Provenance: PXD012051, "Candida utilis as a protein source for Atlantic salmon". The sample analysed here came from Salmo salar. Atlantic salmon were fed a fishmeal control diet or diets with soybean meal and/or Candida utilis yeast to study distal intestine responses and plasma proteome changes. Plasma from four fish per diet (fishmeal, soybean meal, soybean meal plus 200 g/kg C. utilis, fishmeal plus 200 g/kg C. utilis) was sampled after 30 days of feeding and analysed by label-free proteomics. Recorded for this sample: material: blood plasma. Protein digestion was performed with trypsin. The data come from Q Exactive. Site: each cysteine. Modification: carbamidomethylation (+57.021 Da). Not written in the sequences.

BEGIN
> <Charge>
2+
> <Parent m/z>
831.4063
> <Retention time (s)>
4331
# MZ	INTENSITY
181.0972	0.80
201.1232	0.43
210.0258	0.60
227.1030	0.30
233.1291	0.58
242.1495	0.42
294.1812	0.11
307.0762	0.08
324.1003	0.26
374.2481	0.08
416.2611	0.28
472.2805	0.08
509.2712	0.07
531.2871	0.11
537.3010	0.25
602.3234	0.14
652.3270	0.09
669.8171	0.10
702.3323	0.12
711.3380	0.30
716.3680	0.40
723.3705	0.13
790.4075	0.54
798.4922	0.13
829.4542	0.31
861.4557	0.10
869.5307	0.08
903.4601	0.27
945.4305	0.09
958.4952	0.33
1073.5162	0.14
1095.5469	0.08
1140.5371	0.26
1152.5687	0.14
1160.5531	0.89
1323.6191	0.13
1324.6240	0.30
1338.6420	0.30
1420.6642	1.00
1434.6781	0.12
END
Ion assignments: 242.15 b2, 416.26 y3, 531.29 y4, 602.32 y5, 716.37 y6, 829.45 y7, 958.50 y8, 1073.52 y9, 1160.55 y10, 1323.62 y11, 1420.66 y12
Best hit: LQPYSDELNADLQR
Conf.: 99%
Other contenders: n/a
Mass error: -4.6 ppm
Matched intensity: 38%
Bond coverage: 10 of 13
Protein: Apolipoprotein A-IV (LOC106569632, A0A1S3M1D4)
Taxon: Salmo salar
Order not shown by the fragments: L1-Q2, L12-R14